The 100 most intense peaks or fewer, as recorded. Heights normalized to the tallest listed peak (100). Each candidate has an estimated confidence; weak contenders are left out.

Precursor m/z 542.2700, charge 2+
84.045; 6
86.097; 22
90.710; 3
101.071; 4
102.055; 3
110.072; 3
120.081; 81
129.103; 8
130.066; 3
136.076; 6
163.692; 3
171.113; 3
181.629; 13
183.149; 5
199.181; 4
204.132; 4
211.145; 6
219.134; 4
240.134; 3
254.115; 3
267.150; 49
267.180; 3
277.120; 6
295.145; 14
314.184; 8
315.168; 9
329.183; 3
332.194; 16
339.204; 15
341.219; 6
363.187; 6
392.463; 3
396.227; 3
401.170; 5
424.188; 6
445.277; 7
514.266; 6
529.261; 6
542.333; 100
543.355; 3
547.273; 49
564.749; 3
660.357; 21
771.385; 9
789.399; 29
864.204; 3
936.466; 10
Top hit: FFELPSSEK
Conf.: firm, 99%
Mods: none; Molecular formula: C51H74N10O16; Monoisotopic mass: 1082.5284 Da; Mass error: -2.7 ppm; Intensity explained: 58%; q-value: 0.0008; Measured neutral mass: 1082.525 Da; Order not shown by the fragments: P5-S6, S7-K9
Fragment matches: immonium E-H2O (84.045), immonium L/I (86.097), immonium E (102.055), immonium F (120.081), y1-H2O+ (129.103), LP-CO internal (183.149), LP internal (211.145), a2+ (267.150), FE internal (277.120), b2+ (295.145), y3+ (363.187), PSSE internal (401.170), b3+ (424.188), y5-H2O+ (529.261), y5+ (547.273), y6+ (660.357), y7-H2O+ (771.385), y7+ (789.399), y8+ (936.466)

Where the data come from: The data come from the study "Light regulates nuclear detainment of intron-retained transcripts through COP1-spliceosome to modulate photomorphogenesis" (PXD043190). The sample material stems from Arabidopsis thaliana. The sample: genotype: DCS2 overexpression (YFP tag); treatment: immunoprecipitation bait DCS2 (YFP tag). The peptides result from digestion with trypsin. The mass spectrometer used was Orbitrap Fusion, with HCD as the fragmentation method.